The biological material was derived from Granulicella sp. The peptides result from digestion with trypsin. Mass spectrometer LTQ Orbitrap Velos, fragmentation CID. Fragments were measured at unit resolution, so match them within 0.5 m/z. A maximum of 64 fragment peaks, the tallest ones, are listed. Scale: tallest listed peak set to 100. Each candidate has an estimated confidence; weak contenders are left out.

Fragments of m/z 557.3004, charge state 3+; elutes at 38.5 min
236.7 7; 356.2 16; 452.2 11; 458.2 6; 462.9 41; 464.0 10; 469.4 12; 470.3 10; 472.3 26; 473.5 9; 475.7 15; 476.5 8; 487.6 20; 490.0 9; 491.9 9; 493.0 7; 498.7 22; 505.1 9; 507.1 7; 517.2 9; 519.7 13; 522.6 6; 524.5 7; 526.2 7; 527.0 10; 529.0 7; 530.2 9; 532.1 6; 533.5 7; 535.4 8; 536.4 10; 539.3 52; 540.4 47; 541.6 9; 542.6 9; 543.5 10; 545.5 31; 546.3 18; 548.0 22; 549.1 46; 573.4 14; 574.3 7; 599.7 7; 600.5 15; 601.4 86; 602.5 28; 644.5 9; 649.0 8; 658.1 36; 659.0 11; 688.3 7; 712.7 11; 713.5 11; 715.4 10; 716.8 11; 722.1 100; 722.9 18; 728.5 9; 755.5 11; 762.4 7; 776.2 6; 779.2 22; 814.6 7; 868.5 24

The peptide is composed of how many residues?
14 amino acid residues.

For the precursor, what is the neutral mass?
In daltons, 1668.879, from (m/z − 1.00728) × 3.

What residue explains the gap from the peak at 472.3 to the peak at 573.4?
Subtraction gives 101.1, which matches the residue mass of threonine (T) (101.0).

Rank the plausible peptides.
LNQIVEREDTPSIR [almost certain]

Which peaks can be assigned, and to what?
236.7 y4++
356.2 b3+
452.2 b4-NH3+
469.4 b4+
472.3 y4+
487.6 y8++
491.9 b8++
549.1 b9++
573.4 y5+
599.7 b10++
601.4 y10++
658.1 y11++
688.3 y6+
722.1 y12++
779.2 y13++

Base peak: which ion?
m/z 722.1 represents y12++, namely the last 12 residues (QIVEREDTPSIR), charge 2+.

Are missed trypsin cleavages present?
Yes: after R7 (1 in all).